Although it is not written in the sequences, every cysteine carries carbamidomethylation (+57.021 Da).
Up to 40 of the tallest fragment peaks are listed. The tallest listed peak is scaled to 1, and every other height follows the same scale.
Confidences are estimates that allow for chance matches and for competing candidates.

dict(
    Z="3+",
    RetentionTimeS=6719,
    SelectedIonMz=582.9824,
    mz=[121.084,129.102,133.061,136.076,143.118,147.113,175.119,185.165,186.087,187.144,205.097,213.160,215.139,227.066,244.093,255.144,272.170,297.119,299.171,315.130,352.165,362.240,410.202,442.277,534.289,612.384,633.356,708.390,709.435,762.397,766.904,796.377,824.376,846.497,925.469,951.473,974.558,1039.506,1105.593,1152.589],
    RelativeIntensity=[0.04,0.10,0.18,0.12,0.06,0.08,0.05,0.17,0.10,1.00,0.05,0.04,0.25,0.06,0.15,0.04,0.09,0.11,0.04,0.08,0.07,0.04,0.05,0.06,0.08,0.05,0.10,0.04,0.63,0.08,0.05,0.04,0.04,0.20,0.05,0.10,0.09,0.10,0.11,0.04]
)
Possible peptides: {"TLEGQLMQHPGLGIPR": "99%"}
Intensity explained: 61%
Cleavages seen: 9 of 15
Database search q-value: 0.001
Order taken from the database: T1-L2, E3-L6, G11-L12, G13-I14
Peak identities:
175.119 → y1
186.087 → internal GQ
187.144 → a2
215.139 → b2
255.144 → y2-NH3
272.170 → y2
297.119 → internal EGQ-H2O
299.171 → internal GQL
315.130 → internal EGQ
442.277 → y4
612.384 → y6
709.435 → y7
766.904 → y14²⁺
846.497 → y8
974.558 → y9
1105.593 → y10

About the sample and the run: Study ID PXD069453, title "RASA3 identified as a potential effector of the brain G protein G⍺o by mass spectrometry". The sample was taken from Mus musculus. Cleaved with trypsin. The fragmentation method was HCD, and the measurements were made on Q Exactive Plus.